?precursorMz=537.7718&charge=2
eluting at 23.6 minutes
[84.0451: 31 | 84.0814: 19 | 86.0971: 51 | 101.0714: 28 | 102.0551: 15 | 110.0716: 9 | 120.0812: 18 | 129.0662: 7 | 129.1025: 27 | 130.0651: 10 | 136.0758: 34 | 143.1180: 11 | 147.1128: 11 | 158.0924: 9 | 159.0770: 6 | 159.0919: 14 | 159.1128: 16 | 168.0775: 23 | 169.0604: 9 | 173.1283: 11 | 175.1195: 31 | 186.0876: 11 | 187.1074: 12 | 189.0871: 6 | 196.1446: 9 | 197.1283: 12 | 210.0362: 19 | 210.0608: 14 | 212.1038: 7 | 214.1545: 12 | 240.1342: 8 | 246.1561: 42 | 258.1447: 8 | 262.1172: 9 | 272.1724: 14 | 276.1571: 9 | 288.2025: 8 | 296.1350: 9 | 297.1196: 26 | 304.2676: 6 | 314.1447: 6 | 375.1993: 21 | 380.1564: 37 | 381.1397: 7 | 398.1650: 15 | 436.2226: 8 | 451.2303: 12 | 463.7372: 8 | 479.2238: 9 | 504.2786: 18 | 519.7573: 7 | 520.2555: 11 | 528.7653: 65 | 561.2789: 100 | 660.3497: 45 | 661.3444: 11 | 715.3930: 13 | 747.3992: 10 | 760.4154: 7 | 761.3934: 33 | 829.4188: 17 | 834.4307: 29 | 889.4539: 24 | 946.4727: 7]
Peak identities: y1 at 175.1195, y2 at 246.1561, y3 at 375.1993, y4 at 561.2789, y5 at 660.3497, y6 at 761.3934, y7 at 889.4539, y8 at 946.4727, b2 at 186.0876, b3 at 314.1447, y7-H2O++ at 436.2226, b2-H2O at 168.0775, b2-NH3 at 169.0604, b3-H2O at 296.1350, b3-NH3 at 297.1196, b4-NH3 at 398.1650, a1 at 101.0714, a2 at 158.0924, parent-H2O++ at 528.7653, immonium E-H2O at 84.0451, immonium E at 102.0551, immonium W at 159.0919
Proposed sequence: QGQTVWEAR
Confidence in the match: very high
Other candidates: none
Modifications: none; Formula: C46H71N15O15; Calculated monoisotopic mass: 1073.5254 Da; Precursor mass error: +3.4 ppm; Explained intensity: 50%; Cleavages seen: 8 of 8; From protein: RNA recognition motif-containing protein (TGGT1_265250, S7UGW5); Residues: 1205-1213; Species: Toxoplasma gondii; Stretches of unproven order: none

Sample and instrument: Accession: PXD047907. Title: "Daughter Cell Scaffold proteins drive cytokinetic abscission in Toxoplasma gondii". Species sampled: Toxoplasma gondii GT1. Recorded for this sample: material: tachyzoites. Digest: trypsin. Recorded on Q Exactive.